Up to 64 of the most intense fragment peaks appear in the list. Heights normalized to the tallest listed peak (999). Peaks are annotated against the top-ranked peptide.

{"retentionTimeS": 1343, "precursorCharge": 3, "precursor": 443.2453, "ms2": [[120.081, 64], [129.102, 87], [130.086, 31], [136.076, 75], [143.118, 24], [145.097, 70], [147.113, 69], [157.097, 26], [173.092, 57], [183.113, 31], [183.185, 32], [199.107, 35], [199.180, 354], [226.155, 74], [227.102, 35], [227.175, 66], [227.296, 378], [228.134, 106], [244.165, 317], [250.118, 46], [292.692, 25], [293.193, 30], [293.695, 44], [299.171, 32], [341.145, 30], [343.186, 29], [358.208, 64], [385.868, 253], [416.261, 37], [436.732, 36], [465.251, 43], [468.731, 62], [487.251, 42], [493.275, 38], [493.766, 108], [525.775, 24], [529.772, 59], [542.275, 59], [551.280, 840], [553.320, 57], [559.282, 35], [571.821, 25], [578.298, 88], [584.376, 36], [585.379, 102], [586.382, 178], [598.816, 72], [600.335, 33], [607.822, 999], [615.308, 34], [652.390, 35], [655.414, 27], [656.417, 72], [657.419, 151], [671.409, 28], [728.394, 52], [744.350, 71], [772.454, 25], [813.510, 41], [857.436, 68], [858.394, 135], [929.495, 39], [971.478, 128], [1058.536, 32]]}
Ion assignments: y1 +K = 147.113, y2 +P = 244.165, y3 +N = 358.208, y4 +E = 487.251, y5 +L = 600.335, y8++ +RET = 493.766, y9++ +D = 551.280, y10++ +L = 607.822, b2 +LL = 227.175, b6 = 728.394, y1-H2O = 129.102, y1-NH3 = 130.086, y2-H2O = 226.155, y9-H2O++ = 542.275, y10-H2O++ = 598.816, a2 = 199.180, int ENP = 341.145
Peptide matches:
1. LLDRETLENPK [0.99]
Mods: none
Matched intensity: 52%
Backbone bonds with an ion: 8 of 10
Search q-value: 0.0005
Peptide ends: one end was not made by the enzyme
Residues the ladder does not order: R4-T6

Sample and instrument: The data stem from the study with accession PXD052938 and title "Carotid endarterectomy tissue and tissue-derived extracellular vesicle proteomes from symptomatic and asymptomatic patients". Source organism: Homo sapiens. The protein sample was treated with trypsin for digestion. Peptides were fragmented with HCD and the spectra were recorded on Orbitrap Exploris 480.